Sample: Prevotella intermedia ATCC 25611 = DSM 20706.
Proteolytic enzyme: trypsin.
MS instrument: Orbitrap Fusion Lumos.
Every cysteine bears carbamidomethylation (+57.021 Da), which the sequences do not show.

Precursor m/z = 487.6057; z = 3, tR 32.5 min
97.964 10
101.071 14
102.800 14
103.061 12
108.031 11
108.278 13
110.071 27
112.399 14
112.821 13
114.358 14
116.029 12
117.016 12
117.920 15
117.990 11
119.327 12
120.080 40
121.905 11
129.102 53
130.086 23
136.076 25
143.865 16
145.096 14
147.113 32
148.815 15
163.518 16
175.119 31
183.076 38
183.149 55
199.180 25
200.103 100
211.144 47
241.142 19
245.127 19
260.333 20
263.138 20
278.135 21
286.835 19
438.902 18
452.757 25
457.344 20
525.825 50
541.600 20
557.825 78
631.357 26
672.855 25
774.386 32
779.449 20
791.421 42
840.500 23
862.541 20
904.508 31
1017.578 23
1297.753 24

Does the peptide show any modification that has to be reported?
Yes, report oxidation on M7.

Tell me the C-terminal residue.
The residue is lysine (K).

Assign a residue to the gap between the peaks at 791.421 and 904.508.
Gap: 113.087 | Match: leucine or isoleucine (L/I) | Residue mass: 113.084

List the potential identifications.
AQFPLIM(ox)NNLRK 99%

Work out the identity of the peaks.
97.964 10 ?
101.071 14 imm Q
102.800 14 ?
103.061 12 ?
108.031 11 ?
108.278 13 ?
110.071 27 ?
112.399 14 ?
112.821 13 ?
114.358 14 ?
116.029 12 ?
117.016 12 ?
117.920 15 ?
117.990 11 ?
119.327 12 ?
120.080 40 imm F
121.905 11 ?
129.102 53 y1-H2O
130.086 23 y1-NH3
136.076 25 ?
143.865 16 ?
145.096 14 ?
147.113 32 y1
148.815 15 ?
163.518 16 ?
175.119 31 ?
183.076 38 b2-NH3
183.149 55 ?
199.180 25 ?
200.103 100 b2
211.144 47 ?
241.142 19 ?
245.127 19 ?
260.333 20 ?
263.138 20 ?
278.135 21 ?
286.835 19 ?
438.902 18 ?
452.757 25 y7^2
457.344 20 ?
525.825 50 y9-CH4SO^2
541.600 20 ?
557.825 78 y9^2
631.357 26 y10^2
672.855 25 ?
774.386 32 y6-NH3
779.449 20 ?
791.421 42 y6
840.500 23 y7-CH4SO
862.541 20 ?
904.508 31 y7
1017.578 23 y8
1297.753 24 ?

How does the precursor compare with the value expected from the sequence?
Since the calculated m/z is 487.6063, the error works out to -1.2 ppm.

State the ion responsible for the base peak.
At m/z 200.103: b2, corresponding to the first 2 residues (AQ), charge 1+.

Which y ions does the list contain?
y1, y6, y7, y8, y9 and y10.